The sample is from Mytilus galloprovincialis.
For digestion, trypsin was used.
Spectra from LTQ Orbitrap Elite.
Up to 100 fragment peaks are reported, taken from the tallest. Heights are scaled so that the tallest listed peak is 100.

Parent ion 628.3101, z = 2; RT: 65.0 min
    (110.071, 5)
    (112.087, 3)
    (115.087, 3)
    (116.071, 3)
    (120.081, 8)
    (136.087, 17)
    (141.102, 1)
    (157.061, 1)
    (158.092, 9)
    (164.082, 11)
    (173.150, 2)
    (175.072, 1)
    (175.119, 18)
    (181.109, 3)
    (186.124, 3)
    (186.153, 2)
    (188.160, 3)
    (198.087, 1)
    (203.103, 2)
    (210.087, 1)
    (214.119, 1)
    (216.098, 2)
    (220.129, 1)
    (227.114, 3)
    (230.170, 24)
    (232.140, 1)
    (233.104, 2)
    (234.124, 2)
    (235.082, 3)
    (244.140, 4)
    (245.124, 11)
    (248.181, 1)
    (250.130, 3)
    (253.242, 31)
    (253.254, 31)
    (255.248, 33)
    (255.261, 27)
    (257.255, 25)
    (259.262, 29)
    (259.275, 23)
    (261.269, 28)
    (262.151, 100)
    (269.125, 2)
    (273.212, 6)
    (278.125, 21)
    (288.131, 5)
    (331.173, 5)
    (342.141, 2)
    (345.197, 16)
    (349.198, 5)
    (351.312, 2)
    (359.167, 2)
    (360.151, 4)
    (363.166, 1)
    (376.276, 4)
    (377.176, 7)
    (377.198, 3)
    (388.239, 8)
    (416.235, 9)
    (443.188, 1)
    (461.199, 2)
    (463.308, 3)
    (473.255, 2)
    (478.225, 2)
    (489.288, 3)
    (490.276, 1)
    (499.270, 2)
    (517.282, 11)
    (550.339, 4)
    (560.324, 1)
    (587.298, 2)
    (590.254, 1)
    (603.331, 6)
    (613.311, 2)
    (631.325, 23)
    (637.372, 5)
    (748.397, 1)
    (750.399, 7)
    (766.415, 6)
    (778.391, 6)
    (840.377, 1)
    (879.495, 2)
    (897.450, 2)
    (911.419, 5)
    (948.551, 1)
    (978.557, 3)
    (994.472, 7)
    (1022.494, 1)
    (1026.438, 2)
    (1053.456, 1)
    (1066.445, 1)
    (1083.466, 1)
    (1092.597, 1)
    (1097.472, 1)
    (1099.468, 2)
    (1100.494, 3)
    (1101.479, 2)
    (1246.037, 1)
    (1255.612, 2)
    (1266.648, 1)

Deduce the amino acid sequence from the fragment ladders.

A precursor at m/z 628.3101 with charge 2+ means a neutral mass of 1254.606 Da.

The y-ion series, read from the C-terminus, with a start of 19.018 (water plus a proton):
y1 175.119: +156.101 = R
y2 262.151: +87.032 = S
y3 377.176: +115.025 = maybe D
y4 478.225: +101.049 = T
y ion 840.377: +362.152 = residues left unassigned
y ion 911.419: +71.042 = A
The gap from the last y ion to the whole peptide (MH+) is 344.19, which corresponds to D with the terminal +229.16

b series, read from the N-terminus, starting from a proton (1.007):
b1 345.197: +344.190 = D with the terminal +229.16
b2 416.235: +71.038 = A
b3 517.282: +101.047 = T
b4 631.325: +114.043 = N
b5 778.391: +147.066 = F
b7 994.472: +216.081 = possibly D + T, or E + S (order not shown)
Going from the last b ion to the whole peptide (MH+ minus water): 243.13 = possibly R + S (order not shown)

What the steps support is (+229.16)-DATNFT[115.025 Da]SR; they leave the rest open.

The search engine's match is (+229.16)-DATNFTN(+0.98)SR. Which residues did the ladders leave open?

115.025 Da is N(+0.98), whose residues add up to 115.027.
Calculated mass 1254.604 Da; observed 1254.606 Da.

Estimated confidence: 0.99
Labelled peaks: y2 (262.151), whole tag (230.170), b4 (631.325), y1 (175.119), b1 (345.197), y2-NH3 (245.124), b3 (517.282), y1-NH3 (158.092), b2 (416.235), immonium F (120.081), a2 (388.239), y3 (377.176), a5 (750.399), b7 (994.472), a4 (603.331), b5 (778.391), y8 (911.419), y3-NH3 (360.151), y2-H2O (244.140), immonium R-NH3 (112.087), a3 (489.288), parent (1255.612), b4-H2O (613.311), y4 (478.225), y3-H2O (359.167), y4-NH3 (461.199), b3-H2O (499.270), internal TNF (363.166), y7 (840.377)